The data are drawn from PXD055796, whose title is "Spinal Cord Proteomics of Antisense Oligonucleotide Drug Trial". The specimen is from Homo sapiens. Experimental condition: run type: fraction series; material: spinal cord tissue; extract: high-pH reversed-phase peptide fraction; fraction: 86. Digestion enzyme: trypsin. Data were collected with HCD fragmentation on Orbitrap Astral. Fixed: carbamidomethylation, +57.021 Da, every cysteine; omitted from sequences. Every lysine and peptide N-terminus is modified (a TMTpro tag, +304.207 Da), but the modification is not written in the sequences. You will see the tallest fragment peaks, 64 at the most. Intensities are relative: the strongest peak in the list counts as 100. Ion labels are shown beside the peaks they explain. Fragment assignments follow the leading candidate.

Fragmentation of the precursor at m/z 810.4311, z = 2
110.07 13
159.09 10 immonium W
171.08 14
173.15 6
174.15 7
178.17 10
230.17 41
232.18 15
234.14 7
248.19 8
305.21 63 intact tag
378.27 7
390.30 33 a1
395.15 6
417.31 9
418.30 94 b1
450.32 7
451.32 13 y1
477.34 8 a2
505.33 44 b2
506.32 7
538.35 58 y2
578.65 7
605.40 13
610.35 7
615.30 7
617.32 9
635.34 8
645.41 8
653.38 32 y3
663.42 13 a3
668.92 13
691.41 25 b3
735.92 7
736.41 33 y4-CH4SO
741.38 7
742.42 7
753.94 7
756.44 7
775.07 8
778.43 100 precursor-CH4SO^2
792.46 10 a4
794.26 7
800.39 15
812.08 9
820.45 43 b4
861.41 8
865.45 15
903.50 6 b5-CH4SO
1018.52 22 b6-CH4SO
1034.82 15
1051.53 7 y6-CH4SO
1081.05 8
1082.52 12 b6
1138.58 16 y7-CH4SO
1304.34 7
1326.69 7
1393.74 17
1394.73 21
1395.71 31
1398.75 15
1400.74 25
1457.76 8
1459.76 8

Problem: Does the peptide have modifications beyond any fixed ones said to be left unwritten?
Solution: Yes, list oxidation on M5.

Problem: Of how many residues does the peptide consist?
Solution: Number of residues: 8.

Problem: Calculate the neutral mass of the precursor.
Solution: Taking the proton mass 1.00728 off the m/z and then multiplying by 2 gives 1618.848 Da.

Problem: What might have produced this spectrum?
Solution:
* ISWEM[Oxidation]DSK - 99%

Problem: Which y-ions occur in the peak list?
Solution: y1, y2 and y3.

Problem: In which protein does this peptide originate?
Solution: Phytanoyl-CoA hydroxylase-interacting protein-like (PHYHIPL, Q96FC7), residues 68 to 75.